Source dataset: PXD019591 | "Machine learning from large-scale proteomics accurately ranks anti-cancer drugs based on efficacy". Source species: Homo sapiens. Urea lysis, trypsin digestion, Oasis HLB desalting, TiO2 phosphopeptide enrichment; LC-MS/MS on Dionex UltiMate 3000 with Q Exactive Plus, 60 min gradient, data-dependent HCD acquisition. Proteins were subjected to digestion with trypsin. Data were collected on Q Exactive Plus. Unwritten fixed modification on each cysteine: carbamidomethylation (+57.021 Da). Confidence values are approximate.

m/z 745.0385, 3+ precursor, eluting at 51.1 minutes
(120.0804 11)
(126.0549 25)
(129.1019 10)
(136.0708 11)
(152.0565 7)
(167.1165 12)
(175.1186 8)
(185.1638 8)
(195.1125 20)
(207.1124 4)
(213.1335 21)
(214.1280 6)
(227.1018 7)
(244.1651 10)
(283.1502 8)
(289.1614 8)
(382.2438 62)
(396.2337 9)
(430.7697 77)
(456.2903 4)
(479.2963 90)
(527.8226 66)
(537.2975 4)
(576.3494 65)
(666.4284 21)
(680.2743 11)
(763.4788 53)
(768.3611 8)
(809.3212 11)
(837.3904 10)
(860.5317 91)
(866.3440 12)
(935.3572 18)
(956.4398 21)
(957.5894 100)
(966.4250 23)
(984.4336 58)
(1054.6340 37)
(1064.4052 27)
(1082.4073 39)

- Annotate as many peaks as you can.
  175.12 -> y1 +R | 456.29 -> y4 +PLA | 666.43 -> y6 +PL | 763.48 -> y7 +P | 382.24 -> y7 2+ | 860.53 -> y8 +P | 430.77 -> y8 2+ | 957.59 -> y9 +P | 479.30 -> y9 2+ | 1054.63 -> y10 +P | 527.82 -> y10 2+ | 576.35 -> y11 2+ +P | 214.13 -> b2 +RG | 680.27 -> b6 | 809.32 -> b7 +E | 866.34 -> b8 +G | 1082.41 -> b10 +SE | 283.15 -> b3-H3PO4 | 396.23 -> b4-H3PO4 | 768.36 -> b8-H3PO4 | 935.36 -> b9-H2O | 984.43 -> b10-H3PO4 | 1064.41 -> b10-H2O | 167.12 -> int. PP-CO | 195.11 -> int. PP | 227.10 -> int. EP

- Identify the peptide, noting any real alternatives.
  RGS(+79.97)LGEEGSEPPPPPPLPLAR
Confidence in the match: secure
Could also be: none close

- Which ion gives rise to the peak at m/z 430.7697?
  What appears at m/z 430.7697 is y8 2+, namely the last 8 residues (PPPLPLAR), charge 2+.

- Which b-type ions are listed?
  b2, b6, b7, b8 and b10.

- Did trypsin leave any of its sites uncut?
  Uncut after R1; total 1.

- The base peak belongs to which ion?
  m/z 957.5894 is due to y9, that is, the last 9 residues (PPPPLPLAR), charge 1+.